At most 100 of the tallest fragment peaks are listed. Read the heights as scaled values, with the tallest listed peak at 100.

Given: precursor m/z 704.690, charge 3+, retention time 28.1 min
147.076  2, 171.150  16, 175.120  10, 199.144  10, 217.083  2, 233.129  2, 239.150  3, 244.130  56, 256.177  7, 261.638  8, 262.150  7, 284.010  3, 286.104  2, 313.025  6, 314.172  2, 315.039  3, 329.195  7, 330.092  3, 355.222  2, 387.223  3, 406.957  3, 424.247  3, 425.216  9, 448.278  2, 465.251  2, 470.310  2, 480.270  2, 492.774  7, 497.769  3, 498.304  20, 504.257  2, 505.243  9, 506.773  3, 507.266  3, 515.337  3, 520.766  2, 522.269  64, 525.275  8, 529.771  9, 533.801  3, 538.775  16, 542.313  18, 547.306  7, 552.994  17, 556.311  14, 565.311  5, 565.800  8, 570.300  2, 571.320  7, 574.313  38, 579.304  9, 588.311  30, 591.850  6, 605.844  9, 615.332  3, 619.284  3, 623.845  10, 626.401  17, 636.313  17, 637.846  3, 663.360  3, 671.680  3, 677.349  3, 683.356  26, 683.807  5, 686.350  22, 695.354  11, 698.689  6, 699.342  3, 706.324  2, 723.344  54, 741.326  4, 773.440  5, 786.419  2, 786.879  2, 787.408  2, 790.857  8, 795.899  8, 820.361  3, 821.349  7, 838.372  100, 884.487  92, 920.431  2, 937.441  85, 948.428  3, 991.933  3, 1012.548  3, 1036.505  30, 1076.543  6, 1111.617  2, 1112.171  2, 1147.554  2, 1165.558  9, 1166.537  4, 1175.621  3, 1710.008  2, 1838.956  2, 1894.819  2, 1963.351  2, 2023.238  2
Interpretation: VRIEKM(ox)SSEVVDSNPYSR, firm, 99%
Molecular formula: C88H146N26O32S; Calculated mass: 2111.0317 Da; Matched intensity: 61%; Cleavages seen: 14 of 17; Taxon: Homo sapiens; Order not fixed by the main ion series: V1-R2, I3-E4
Ions assigned: 838.372 -> y7 | 937.441 -> y8 | 522.269 -> y4 | 723.344 -> y6 | 588.311 -> b10++ | 1036.505 -> y9 | 683.356 -> prec-CH4SO+++ | 686.350 -> b12-H2O++ | 498.304 -> b4 | 636.313 -> y5 | 626.401 -> b5 | 171.150 -> internal VV-CO | 538.775 -> b9++ | 695.354 -> b12++ | 175.120 -> y1 | 199.144 -> internal VV | 505.243 -> y4-NH3 | 425.216 -> y3 | 529.771 -> b9-H2O++ | 1165.558 -> y10 | 579.304 -> b10-H2O++ | 261.638 -> y4++ | 795.899 -> b14++ | 262.150 -> y2 | 256.177 -> b2 | 821.349 -> y7-NH3 | 698.689 -> prec-H2O+++ | 1076.543 -> b9 | 773.440 -> b6 | 239.150 -> b2-NH3 | 1012.548 -> b9-CH4SO | 619.284 -> y5-NH3 | 637.846 -> b11++ | 1175.621 -> b10 | 820.361 -> y7-H2O | 387.223 -> b6++ | 1147.554 -> y10-H2O | 1111.617 -> b10-CH4SO | 217.083 -> internal SE | 504.257 -> y4-H2O | 920.431 -> y16-NH3++ | 706.324 -> y6-NH3 | 470.310 -> a4 | 465.251 -> b8-H2O++ | 314.172 -> internal VVD

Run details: The analysed material came from Homo sapiens. For digestion, trypsin was used. Fragment ions were generated by HCD.